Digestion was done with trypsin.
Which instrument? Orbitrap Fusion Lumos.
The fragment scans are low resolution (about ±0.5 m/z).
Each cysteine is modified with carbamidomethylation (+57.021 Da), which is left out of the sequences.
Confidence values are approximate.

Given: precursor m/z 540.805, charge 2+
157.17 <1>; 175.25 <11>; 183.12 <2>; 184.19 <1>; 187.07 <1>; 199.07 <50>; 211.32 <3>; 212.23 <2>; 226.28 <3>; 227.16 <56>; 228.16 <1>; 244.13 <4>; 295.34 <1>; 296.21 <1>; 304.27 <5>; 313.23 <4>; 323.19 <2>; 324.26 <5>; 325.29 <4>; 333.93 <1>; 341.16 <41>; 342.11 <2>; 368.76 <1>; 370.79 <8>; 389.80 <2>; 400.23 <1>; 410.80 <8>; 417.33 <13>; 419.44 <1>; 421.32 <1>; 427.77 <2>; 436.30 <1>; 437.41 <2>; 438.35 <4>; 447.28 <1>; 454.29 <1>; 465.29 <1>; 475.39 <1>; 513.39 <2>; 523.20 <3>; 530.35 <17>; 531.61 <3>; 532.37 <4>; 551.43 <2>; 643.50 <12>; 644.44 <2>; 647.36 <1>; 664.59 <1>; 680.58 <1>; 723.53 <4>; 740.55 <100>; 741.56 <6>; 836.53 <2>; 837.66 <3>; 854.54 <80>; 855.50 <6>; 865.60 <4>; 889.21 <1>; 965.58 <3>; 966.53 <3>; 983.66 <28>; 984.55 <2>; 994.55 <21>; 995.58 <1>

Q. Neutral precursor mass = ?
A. Multiplying (m/z − 1.00728) by 2 gives a neutral mass of 1079.595 Da.

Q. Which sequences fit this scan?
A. PENPIILER
Match probability: 0.99
Alternative assignments: none

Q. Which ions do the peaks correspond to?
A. 175.25 (y1), 199.07 (a2), 227.16 (b2), 304.27 (y2), 313.23 (a3), 324.26 (b3-NH3), 341.16 (b3), 370.79 (y6²⁺), 417.33 (y3), 427.77 (y7²⁺), 438.35 (b4), 530.35 (y4), 551.43 (b5), 643.50 (y5), 644.44 (y5+i), 723.53 (y6-NH3), 740.55 (y6), 741.56 (y6+i), 836.53 (y7-H2O), 837.66 (y7-NH3), 854.54 (y7), 855.50 (y7+i), 965.58 (y8-H2O), 983.66 (y8), 984.55 (y8+i)

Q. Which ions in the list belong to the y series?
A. y1, y2, y3, y4, y5, y6, y7 and y8.

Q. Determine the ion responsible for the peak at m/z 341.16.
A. At m/z 341.16: b3, corresponding to the first 3 residues (PEN), charge 1+.